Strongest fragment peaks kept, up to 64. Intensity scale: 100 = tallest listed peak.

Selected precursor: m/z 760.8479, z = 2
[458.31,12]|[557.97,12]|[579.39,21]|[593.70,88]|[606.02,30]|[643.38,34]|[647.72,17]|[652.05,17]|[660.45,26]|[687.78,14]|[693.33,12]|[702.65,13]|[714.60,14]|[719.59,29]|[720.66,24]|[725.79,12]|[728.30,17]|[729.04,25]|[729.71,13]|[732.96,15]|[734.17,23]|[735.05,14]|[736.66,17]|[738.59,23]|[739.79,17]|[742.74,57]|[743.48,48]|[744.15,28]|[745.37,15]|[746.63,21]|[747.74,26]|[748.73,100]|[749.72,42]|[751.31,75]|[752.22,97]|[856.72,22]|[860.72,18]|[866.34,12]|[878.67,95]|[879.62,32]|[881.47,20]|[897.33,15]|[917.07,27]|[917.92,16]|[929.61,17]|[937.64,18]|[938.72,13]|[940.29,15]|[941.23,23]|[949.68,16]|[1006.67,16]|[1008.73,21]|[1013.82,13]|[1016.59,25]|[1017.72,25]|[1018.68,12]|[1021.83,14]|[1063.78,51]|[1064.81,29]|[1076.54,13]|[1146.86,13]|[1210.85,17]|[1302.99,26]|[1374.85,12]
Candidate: YFM[Oxidation]GGAPYGDLWK (confident)
Mods: oxidation on M3
Molecular formula: C73H97N15O19S
Monoisotopic mass: 1519.6806 Da
Precursor mass error: +0.4 ppm
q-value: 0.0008
Protein: Cytochrome P450-dependent monooxygenase (SELMODRAFT_176221, D8S1W1)
Position in protein: 112-124
Organism: Selaginella moellendorffii
Labelled peaks: 458.31 -> b3 | 606.02 -> y11++ | 643.38 -> b6 | 752.22 -> precursor-H2O++ | 878.67 -> y7 | 879.62 -> y7 iso1 | 949.68 -> y8 | 1006.67 -> y9 | 1063.78 -> y10 | 1064.81 -> y10 iso1 | 1210.85 -> y11 | 1374.85 -> b12

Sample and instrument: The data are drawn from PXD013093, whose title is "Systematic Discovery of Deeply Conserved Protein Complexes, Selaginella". In terms of species, the sample is from Selaginella moellendorffii. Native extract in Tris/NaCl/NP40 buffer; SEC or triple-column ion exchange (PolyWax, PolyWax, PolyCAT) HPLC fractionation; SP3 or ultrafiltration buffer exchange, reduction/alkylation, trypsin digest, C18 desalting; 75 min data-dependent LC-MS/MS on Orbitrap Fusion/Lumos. Conditions of this sample: run type: fraction series; material: green tissue; extract: native protein extract, size exclusion chromatography; fraction: SEC fraction 05. Protease used: trypsin. Spectrometer: Orbitrap Fusion Lumos. Expect fragment mass errors of up to 0.5 m/z.